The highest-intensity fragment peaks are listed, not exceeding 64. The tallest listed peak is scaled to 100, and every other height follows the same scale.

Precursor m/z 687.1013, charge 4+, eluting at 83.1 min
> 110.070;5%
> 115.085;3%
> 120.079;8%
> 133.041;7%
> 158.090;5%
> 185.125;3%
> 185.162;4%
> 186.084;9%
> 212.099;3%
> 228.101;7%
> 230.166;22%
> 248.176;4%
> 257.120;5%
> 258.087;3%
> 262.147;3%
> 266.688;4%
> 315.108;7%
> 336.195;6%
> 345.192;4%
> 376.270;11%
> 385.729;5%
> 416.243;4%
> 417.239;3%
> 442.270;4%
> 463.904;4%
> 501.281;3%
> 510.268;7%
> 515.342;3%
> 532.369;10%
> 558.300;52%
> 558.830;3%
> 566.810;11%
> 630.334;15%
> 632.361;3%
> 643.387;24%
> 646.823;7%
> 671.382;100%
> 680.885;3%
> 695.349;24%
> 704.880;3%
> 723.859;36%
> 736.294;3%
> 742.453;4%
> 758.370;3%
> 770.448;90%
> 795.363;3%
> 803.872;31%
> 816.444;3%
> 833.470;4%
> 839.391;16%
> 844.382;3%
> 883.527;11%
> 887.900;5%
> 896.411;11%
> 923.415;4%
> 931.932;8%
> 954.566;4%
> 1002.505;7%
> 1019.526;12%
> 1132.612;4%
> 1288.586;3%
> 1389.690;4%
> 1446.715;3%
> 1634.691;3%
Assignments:
mz,ion
671.38,b5
770.45,b6
558.30,b4
723.86,y10 2+
803.87,y11 2+
695.35,y9 2+
643.39,a5
230.17,tag ion
839.39,y12 2+
1019.53,y6
566.81,y7 2+
376.27,y1
896.41,y13 2+
883.53,b7
532.37,y2
186.08,int. AN
931.93,y14 2+
133.04,immonium C(cam)
1002.51,y6-NH3
510.27,y6 2+
315.11,int. C[Carbamidomethyl]GP
646.82,y8 2+
158.09,int. AN-CO
887.90,y13-NH3 2+
257.12,int. ANA
1132.61,y7
266.69,y2 2+
923.42,y14-NH3 2+
742.45,a6
833.47,y4
954.57,b8
463.90,y9 3+
345.19,b1
1389.69,y9
816.44,y4-NH3
258.09,int. PC[Carbamidomethyl]
501.28,b3
417.24,y4 2+
1446.72,y10
515.34,y2-NH3
795.36,y11-NH3 2+
185.13,int. LA
Top hit: [TMT6plex]-DVGGIVLANAC[Carbamidomethyl]GPC[Carbamidomethyl]IGQ[Deamidated]WDRK[TMT6plex]
Estimated probability: 0.95
Calculated mass: 2744.4144 Da
Share of listed intensity explained: 86%
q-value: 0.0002
Species: Mus musculus
Measured neutral mass: 2744.376 Da
Residues the ladder does not order: V2-G3, G16-Q17, W18-D19

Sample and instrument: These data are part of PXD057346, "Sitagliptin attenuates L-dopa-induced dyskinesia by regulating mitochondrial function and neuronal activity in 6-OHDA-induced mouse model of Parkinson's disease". Taxonomy: Mus musculus. Conditions of this sample: run type: fraction series; material: striatum; mixed conditions: vehicle + L-dopa and sitagliptin + L-dopa; fraction: fraction 07. For digestion, trypsin was used. MS2 spectra: HCD, acquired on Orbitrap Exploris 240.